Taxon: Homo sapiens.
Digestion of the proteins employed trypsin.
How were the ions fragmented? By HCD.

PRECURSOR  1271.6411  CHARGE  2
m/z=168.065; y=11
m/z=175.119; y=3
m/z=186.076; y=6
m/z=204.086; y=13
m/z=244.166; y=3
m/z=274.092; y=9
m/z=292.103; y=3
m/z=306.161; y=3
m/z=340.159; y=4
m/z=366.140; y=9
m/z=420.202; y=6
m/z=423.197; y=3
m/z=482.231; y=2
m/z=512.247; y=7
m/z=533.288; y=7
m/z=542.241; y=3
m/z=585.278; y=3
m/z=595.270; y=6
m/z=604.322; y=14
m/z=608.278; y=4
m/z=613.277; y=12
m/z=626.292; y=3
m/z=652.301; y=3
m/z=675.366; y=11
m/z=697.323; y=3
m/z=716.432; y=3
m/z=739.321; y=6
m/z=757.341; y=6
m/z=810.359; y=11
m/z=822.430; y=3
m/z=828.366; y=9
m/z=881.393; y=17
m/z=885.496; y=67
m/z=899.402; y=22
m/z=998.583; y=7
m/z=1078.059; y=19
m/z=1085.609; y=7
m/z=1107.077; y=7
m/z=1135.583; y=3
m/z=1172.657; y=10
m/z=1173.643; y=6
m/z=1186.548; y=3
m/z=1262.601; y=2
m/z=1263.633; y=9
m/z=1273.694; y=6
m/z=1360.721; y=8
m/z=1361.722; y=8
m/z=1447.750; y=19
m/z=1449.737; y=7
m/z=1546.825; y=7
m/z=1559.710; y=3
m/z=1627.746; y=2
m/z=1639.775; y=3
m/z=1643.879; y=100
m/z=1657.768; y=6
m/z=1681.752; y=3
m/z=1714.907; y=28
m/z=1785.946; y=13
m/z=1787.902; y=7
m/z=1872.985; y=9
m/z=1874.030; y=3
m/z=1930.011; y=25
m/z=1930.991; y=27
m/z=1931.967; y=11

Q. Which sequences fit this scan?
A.
* MAAGGPGAGSAAPVSSTSSLPLAALNMR | 0.99

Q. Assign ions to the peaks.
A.
y1	175.119
y2	306.161
y3	420.202
y4	533.288
y5	604.322
y6	675.366
y8	885.496
y9	998.583
y10	1085.609
y11	1172.657
y12	1273.694
y13	1360.721
y14	1447.750
y15	1546.825
y16	1643.879
y16++	822.430
y17	1714.907
y18	1785.946
y19	1872.985
y20	1930.011
y23++	1078.059
b7	542.241
b8	613.277
b10	757.341
b11	828.366
b12	899.402
b20	1657.768
b8-H2O	595.270
b10-H2O	739.321
b11-H2O	810.359
b12-H2O	881.393
b20-H2O	1639.775
a8	585.278
y13 M+1	1361.722

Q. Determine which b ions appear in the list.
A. b7, b8, b10, b11, b12 and b20.

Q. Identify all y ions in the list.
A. y1, y2, y3, y4, y5, y6, y8, y9, y10, y11, y12, y13, y14, y15, y16, y17, y18, y19, y20 and y23.

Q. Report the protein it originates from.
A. Myeloid differentiation primary response protein MyD88 (MYD88, Q99836), residues 1 to 28.